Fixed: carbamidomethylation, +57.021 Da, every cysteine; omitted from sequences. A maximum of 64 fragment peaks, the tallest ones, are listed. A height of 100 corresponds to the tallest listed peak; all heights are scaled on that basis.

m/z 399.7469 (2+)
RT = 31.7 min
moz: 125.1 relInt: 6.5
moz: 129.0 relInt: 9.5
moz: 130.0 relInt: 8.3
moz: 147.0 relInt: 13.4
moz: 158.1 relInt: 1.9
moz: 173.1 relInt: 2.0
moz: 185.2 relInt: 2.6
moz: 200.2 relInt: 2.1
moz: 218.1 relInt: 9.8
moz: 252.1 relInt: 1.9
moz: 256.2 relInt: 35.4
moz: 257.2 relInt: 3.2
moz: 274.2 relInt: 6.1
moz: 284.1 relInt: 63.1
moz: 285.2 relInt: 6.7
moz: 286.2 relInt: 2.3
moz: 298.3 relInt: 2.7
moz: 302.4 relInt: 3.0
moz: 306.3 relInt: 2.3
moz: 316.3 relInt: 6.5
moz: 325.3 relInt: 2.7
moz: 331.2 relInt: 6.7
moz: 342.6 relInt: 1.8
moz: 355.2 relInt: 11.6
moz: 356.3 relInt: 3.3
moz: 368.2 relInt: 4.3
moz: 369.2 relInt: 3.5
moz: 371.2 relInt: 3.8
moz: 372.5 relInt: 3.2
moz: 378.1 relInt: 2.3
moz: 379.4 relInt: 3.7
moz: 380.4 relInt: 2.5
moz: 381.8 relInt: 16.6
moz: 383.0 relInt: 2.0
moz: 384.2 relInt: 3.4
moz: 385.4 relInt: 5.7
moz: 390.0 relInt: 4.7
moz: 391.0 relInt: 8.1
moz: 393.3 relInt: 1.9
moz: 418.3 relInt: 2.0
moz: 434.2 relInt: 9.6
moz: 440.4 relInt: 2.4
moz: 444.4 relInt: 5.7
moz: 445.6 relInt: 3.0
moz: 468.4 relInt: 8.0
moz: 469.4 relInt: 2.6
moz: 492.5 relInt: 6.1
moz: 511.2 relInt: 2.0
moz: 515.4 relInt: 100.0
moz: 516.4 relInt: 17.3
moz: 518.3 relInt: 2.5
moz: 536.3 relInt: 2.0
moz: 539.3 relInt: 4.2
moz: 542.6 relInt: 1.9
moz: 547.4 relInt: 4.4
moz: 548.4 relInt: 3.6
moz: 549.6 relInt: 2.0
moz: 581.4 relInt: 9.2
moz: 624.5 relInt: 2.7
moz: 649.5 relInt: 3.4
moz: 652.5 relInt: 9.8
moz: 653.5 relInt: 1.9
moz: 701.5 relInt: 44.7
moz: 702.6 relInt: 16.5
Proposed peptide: PWALLAK (confidence 0.99)
Mods: none | Molecular formula: C40H63N9O8 | Precursor mass error: -0.9 ppm | Cleavages seen: 6 of 6 | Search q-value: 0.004 | Protein: Uncharacterized protein (Tb11.02.5670, Q384N9) | Residues: 114-120 | Protein's organism: Trypanosoma brucei | Neutral mass: 797.479 Da
Assigned peaks: [(129.0, "y1-H2O"), (147.0, "y1"), (200.2, "y2-H2O"), (218.1, "y2"), (256.2, "a2"), (284.1, "b2"), (331.2, "y3"), (355.2, "b3"), (356.3, "b3 isotope"), (391.0, "parent-H2O++"), (444.4, "y4"), (468.4, "b4"), (469.4, "b4 isotope"), (515.4, "y5"), (516.4, "y5 isotope"), (581.4, "b5"), (624.5, "a6"), (652.5, "b6"), (653.5, "b6 isotope"), (701.5, "y6"), (702.6, "y6 isotope")]

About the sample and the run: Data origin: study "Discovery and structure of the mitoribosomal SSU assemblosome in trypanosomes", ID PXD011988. Species of origin: Trypanosoma brucei brucei TREU927. Affinity-purified small subunit assembly intermediate of the Trypanosoma brucei mitochondrial ribosome was analysed by LC-MS/MS to inventory mitoribosomal proteins and maturation factors. The inventory supported a cryo-EM structure. No comparison groups are designed. Sample conditions: strain: TREU927; material: affinity-purified mitoribosomal small subunit assembly intermediate. The enzyme used for digestion was trypsin. Spectra from LTQ Orbitrap Elite. Fragment m/z values are accurate only to about 0.5.